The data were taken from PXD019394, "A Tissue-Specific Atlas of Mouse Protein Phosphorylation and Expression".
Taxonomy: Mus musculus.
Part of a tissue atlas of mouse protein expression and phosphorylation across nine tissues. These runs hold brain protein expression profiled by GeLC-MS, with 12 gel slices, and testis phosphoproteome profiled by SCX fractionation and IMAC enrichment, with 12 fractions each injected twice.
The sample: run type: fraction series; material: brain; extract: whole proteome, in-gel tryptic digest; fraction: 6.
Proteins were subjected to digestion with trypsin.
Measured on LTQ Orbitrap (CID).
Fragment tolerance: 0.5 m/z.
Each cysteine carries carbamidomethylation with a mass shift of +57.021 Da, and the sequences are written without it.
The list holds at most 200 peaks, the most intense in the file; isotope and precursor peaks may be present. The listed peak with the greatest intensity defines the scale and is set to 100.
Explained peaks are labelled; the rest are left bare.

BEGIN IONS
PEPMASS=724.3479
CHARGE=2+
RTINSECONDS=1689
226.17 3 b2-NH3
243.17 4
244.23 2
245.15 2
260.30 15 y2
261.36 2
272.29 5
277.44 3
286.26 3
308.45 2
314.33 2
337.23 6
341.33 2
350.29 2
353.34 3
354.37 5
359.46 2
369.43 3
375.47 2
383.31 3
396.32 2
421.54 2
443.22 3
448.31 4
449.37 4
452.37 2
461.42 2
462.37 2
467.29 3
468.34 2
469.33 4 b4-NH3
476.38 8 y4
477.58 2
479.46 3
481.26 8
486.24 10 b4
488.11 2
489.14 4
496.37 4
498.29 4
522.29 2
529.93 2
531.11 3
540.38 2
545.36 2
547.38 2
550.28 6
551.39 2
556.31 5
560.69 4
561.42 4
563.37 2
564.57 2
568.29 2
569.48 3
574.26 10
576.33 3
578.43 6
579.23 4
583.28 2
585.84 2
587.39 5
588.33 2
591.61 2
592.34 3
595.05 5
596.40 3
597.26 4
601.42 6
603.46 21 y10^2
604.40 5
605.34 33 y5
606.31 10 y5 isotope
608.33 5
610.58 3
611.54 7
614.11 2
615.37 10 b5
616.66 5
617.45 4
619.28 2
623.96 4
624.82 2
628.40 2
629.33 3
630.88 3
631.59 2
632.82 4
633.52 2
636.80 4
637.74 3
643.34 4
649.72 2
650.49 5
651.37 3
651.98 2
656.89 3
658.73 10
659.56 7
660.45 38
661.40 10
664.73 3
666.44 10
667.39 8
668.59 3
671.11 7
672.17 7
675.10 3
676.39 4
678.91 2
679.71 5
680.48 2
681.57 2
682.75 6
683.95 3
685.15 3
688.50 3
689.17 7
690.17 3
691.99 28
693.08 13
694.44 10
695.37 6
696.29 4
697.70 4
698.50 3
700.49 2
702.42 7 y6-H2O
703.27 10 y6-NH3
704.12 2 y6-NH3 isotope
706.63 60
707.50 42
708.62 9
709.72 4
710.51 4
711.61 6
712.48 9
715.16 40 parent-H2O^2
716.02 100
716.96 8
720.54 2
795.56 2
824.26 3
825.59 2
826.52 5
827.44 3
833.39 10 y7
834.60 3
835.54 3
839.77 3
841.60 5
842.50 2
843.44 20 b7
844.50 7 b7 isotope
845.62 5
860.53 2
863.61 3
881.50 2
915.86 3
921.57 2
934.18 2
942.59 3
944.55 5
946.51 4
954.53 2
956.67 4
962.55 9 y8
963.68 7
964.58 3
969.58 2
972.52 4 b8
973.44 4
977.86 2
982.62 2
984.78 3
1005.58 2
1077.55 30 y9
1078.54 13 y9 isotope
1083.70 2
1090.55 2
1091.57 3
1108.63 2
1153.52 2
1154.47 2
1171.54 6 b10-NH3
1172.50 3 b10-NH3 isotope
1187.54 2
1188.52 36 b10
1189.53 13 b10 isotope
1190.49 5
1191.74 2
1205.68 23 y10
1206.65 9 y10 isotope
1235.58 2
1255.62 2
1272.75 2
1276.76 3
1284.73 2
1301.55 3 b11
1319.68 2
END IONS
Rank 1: NQKDEIN[Deamidated]ETDLK
Posterior probability: 99%
Mods: deamidation on N7; Formula: C59H98N16O26; Explained intensity: 29%; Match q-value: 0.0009; Source protein: Amino acid transporter heavy chain SLC3A2 (Slc3a2, P10852); Residues: 160-171; Protein's organism: Mus musculus; Observed mass: 1446.681 Da